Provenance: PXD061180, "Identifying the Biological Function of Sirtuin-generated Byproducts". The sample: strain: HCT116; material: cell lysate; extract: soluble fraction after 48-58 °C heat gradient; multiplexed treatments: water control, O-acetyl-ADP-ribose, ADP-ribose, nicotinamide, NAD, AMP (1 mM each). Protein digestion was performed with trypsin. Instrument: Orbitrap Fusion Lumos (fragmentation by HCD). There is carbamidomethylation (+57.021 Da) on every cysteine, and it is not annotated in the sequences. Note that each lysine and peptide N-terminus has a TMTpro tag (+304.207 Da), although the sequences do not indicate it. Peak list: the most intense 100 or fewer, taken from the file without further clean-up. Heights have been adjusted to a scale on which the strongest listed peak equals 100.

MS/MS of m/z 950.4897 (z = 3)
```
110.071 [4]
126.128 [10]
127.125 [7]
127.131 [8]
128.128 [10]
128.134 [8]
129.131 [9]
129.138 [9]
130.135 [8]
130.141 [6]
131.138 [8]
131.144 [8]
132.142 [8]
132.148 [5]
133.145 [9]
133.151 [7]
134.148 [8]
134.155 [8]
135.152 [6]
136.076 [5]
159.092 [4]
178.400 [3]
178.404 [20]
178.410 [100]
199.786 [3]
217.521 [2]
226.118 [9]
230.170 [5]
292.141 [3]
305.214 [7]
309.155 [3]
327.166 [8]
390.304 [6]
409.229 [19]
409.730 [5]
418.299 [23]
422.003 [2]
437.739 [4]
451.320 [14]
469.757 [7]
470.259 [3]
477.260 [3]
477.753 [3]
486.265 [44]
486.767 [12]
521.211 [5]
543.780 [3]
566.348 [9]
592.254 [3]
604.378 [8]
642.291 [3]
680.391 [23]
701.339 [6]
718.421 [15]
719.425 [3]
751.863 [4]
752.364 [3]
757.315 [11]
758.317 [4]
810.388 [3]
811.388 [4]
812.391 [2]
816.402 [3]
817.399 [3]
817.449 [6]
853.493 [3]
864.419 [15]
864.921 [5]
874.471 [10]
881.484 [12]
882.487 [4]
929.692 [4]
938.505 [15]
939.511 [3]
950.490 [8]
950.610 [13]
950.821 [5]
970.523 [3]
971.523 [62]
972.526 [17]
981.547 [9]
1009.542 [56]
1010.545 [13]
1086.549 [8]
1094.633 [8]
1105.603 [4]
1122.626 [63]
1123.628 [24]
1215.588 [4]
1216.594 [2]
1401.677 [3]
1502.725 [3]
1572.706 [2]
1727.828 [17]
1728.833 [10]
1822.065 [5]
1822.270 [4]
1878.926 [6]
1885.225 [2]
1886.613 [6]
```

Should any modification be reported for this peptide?
No, there is none to report.

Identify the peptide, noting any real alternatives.
* IWNYGAIPQTWEDPGHNDK	0.99

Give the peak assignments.
110.07 (Imm-H), 126.13 (reporter), 127.13 (reporter), 127.13 (reporter), 128.13 (reporter), 128.13 (reporter), 129.13 (reporter), 129.14 (reporter), 130.14 (reporter), 130.14 (reporter), 131.14 (reporter), 131.14 (reporter), 132.14 (reporter), 132.15 (reporter), 133.15 (reporter), 133.15 (reporter), 134.15 (reporter), 134.16 (reporter), 135.15 (reporter), 136.08 (Imm-Y), 159.09 (Imm-W), 226.12 (internal PQ), 292.14 (internal PGH), 305.21 (cleaved tag), 309.16 (internal PQT-H2O), 327.17 (internal PQT), 390.30 (a_1), 409.23 (y_4(2+)), 409.73 (y_4(2+)+i), 418.30 (b_1), 437.74 (y_5(2+)), 451.32 (y_1), 477.26 (y_6-H2O(2+)), 477.75 (y_6-NH3(2+)), 486.27 (y_6(2+)), 486.77 (y_6(2+)+i), 521.21 (internal WNYG), 543.78 (y_7(2+)), 566.35 (y_2), 604.38 (b_2), 642.29 (internal PQTWE), 680.39 (y_3), 701.34 (y_9(2+)), 718.42 (b_3), 719.43 (b_3+i), 751.86 (y_10(2+)), 752.36 (y_10(2+)+i), 757.32 (internal PQTWED), 758.32 (internal PQTWED+i), 811.39 (y_18(3+)), 817.45 (y_4), 853.49 (a_4), 864.42 (y_12(2+)), 864.92 (y_12(2+)+i), 874.47 (y_5), 881.48 (b_4), 882.49 (b_4+i), 938.51 (b_5), 939.51 (b_5+i), 950.49 (precursor(3+)), 950.82 (precursor(3+)+i), 971.52 (y_6), 972.53 (y_6+i), 981.55 (a_6), 1009.54 (b_6), 1010.55 (b_6+i), 1086.55 (y_7), 1094.63 (a_7), 1105.60 (b_7-NH3), 1122.63 (b_7), 1123.63 (b_7+i), 1215.59 (y_8), 1216.59 (y_8+i), 1401.68 (y_9), 1502.73 (y_10), 1727.83 (y_12), 1728.83 (y_12+i), 1878.93 (b_13)